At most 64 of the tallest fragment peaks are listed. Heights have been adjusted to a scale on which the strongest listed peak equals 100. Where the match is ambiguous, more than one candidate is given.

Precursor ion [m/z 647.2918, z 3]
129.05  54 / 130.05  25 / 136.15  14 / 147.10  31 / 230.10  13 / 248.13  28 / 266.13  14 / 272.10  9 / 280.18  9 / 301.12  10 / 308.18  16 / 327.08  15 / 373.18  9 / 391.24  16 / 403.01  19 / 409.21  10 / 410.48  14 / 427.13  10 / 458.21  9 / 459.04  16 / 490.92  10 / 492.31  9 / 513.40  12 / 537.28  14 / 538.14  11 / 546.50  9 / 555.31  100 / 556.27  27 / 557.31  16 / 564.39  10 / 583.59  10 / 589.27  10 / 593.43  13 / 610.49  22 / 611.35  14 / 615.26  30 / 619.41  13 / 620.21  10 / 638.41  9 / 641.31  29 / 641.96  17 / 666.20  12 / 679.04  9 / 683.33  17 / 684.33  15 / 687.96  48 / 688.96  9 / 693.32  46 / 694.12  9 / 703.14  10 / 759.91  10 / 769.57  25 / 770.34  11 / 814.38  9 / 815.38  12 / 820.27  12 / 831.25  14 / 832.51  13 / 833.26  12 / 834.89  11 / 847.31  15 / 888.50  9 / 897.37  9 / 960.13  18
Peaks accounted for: 555.31 [y5] | 129.05 [y1-H2O] | 687.96 [y11 2+] | 693.32 [b11 2+] | 147.10 [y1] | 641.31 [prec-H2O 3+] | 248.13 [y2] | 556.27 [y5 M+1] | 769.57 [y12 2+] | 403.01 [b4] | 683.33 [y6] | 847.31 [b14 2+] | 136.15 [immonium Y] | 537.28 [y5-H2O] | 831.25 [b7] | 230.10 [y2-H2O or y4 2+] | 619.41 [y10 2+] | 834.89 [y13 2+] | 703.14 [b6] | 490.92 [y8 2+] | 897.37 [b15 2+] | 458.21 [y4] | 272.10 [b3] | 888.50 [b15-H2O 2+]
Candidate sequences:
  C(+39.99)GAMYHQEC(+57.02)HKPPITK, 70%
  other, 30%
Observed mass: 1938.854 Da

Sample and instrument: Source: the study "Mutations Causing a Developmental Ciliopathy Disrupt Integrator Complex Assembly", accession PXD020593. Species listed for the study: Drosophila melanogaster and Homo sapiens. Protease for the digest: trypsin. Run on Orbitrap Fusion. Fragment tolerance: 0.5 m/z.